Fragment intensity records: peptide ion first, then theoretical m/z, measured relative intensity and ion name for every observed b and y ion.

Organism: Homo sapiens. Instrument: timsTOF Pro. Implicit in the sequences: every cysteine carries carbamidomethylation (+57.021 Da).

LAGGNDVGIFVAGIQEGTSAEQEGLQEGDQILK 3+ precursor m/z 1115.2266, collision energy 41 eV
[299.171,38%] "b4"
[373.281,65%] "y3"
[501.340,69%] "y4"
[522.290,68%] "y9++"
[673.388,66%] "y6"
[684.331,73%] "b8"
[779.391,100%] "y14++"
[797.415,60%] "b9"
[802.430,49%] "y7"
[901.942,67%] "y17++"
[930.489,80%] "y8"
[944.484,42%] "b10"

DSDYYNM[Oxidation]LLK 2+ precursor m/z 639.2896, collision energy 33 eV
[318.093,100%] "b3"
[373.281,70%] "y3"
[520.316,94%] "y4"
[634.359,65%] "y5"
[797.423,45%] "y6"
[960.486,87%] "y7"
[1018.382,52%] "b8"
[1075.513,20%] "y8"

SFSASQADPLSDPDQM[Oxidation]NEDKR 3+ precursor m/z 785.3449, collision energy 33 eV
[235.108,63%] "b2"
[303.214,37%] "y2"
[480.209,21%] "b5"
[574.754,45%] "y9++"
[608.267,27%] "b6"
[675.783,44%] "y11++"
[679.305,22%] "b7"
[780.852,47%] "y13++"
[794.332,31%] "b8"
[838.365,29%] "y14++"
[873.884,88%] "y15++"
[936.420,28%] "y7"
[937.913,38%] "y16++"
[981.429,100%] "y17++"
[1016.947,54%] "y18++"
[1060.464,75%] "y19++"
[1148.500,27%] "y9"
[1263.527,50%] "y10"

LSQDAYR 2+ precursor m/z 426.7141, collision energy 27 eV
[338.182,46%] "y2"
[409.219,62%] "y3"
[444.209,60%] "b4"
[515.246,28%] "b5"
[524.246,100%] "y4"
[652.305,77%] "y5"
[739.337,82%] "y6"

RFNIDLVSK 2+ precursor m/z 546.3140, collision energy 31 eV
[234.145,100%] "y2"
[531.304,19%] "b4"
[646.331,77%] "b5"
[759.415,56%] "b6"
[858.483,97%] "b7"
[935.520,49%] "y8"
[945.515,77%] "b8"

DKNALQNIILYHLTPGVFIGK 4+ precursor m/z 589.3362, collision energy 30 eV
[244.129,60%] "b2"
[317.218,64%] "y3"
[429.209,57%] "b4"
[464.287,27%] "y4"
[542.293,45%] "b5"
[616.345,62%] "y11++"
[670.352,36%] "b6"
[672.887,66%] "y12++"
[717.429,41%] "y7"
[729.429,66%] "y13++"
[784.395,22%] "b7"
[818.477,63%] "y8"
[819.454,45%] "b14++"
[842.993,100%] "y15++"
[931.561,15%] "y9"
[1068.620,37%] "y10"